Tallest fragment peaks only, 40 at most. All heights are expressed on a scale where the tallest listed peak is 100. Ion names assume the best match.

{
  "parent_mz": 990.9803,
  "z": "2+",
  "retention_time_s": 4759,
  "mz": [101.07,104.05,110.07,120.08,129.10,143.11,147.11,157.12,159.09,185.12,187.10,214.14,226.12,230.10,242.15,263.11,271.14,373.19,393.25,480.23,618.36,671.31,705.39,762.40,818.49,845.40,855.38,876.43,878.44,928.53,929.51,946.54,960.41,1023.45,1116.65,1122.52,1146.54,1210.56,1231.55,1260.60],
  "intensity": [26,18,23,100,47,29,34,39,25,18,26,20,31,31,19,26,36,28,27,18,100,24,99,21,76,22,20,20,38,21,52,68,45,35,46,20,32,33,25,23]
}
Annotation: nothing assigned
Rank 1: no confident match
Observed mass: 1979.946 Da

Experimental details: The proteins had been digested by trypsin.